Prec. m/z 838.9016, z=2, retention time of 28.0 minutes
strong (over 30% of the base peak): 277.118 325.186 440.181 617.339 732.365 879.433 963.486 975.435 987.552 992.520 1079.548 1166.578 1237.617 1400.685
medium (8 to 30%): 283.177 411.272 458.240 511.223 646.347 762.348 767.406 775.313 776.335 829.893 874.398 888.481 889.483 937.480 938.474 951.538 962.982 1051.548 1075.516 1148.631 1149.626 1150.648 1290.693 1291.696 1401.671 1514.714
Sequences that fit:
  FEYASSLFDGGTVQR 99%
Modified residues: none; Mass error: +2.7 ppm; From protein: Non-ribosomal peptide synthetase/polyketide synthase (MXAN_3779, Q1D5W2); Residues: 9099-9113; Observed mass: 1675.789 Da; Residues the ladder does not order: F1-E2, G10-R15
Fragment ions: y6 = 617.339, y7 = 732.365, y8 = 879.433, y9 = 992.520, y10 = 1079.548, y11 = 1166.578, y12 = 1237.617, y13 = 1400.685, b2 = 277.118, b3 = 440.181, b4 = 511.223, precursor-18^2+ = 829.893
Probably mixed in: EGLFKAEIVPVQIPGKKPEDVVTVSDDEGPR, charge 4, m/z 837.95; its peaks: y4 = 458.240, b8 = 888.481, y9 = 975.435, b9 = 987.552

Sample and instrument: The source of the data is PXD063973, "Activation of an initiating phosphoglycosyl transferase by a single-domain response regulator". Taxon: Myxococcus xanthus DK 1622. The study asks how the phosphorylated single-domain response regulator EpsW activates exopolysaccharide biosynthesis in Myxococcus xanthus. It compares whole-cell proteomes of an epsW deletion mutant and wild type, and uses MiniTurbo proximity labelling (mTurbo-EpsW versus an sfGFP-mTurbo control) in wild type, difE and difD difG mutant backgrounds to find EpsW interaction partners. Experimental condition: strain: DK1622 background; material: cells. The protease here was trypsin. Mass spectrometer: Orbitrap Exploris 480. Fragmentation method: HCD.